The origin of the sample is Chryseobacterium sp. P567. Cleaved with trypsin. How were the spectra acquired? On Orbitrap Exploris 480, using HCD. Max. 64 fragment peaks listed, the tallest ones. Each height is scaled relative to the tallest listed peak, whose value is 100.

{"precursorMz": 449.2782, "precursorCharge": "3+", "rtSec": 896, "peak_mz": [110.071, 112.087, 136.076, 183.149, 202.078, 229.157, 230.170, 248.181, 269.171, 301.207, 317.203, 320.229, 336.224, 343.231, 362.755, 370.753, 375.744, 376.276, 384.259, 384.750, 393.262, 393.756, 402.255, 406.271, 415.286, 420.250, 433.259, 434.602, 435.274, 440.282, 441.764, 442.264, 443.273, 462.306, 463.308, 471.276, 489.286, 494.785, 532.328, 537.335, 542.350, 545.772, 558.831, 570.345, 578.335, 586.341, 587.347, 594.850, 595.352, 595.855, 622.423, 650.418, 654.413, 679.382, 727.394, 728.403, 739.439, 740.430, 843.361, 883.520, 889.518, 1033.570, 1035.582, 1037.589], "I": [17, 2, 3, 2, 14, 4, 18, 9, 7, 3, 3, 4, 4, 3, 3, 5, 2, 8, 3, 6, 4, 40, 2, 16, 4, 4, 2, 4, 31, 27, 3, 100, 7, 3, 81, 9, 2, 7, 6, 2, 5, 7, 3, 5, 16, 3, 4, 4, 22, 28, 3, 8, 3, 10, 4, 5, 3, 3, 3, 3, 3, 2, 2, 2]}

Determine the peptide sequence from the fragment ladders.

A precursor at m/z 449.2782 with charge 3+ means a neutral mass of 1344.813 Da.

y-ion series, C-terminus onward, starting at 19.018 (water plus a proton):
y1 376.276: +357.258 = K(+229.16)
y2 463.308: +87.032 = S
y3 578.335: +115.027 = D
y4 679.382: +101.047 = T
y6 889.518: +210.136 = tentatively L/I + P, order unknown
Subtracting the last y ion from MH+: 456.30 = tentatively A + R, or L/I + N, or Q + V, after taking off the terminal +229.16, order unknown

b ions, from the N-terminus, starting at a proton (1.007):
b1 301.207: +300.200 = A with the terminal +229.16
b(n) 883.520: +582.313 = a stretch that the mass alone does not identify
Taking water and the last b ion from MH+ leaves 444.29 = tentatively K(+229.16) + S, order unknown

Joining the ladders at b 301.207 and y 889.518: 156.10 = R

Result: [TMT6plex]-AR[gap 210.136]TDSK[TMT6plex], incomplete where a mass is shown.

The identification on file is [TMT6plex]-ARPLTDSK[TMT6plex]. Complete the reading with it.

PL accounts for the 210.136 gap (calc. 210.137).
Peptide mass: 1344.813 Da (calculated).

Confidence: 0.99
Fragment annotation:
imm R-NH3 112.087
b2++ 229.157
tag ion 230.170
b3-NH3++ 269.171
b1 301.207
b5-H2O++ 375.744
y1 376.276
b5++ 384.750
b6-H2O++ 433.259
b2-NH3 440.282
b6++ 442.264
prec-H2O+++ 443.273
y2 463.308
b3-NH3 537.335
y3 578.335
b4-NH3 650.418
y4 679.382
b6 883.520
y6 889.518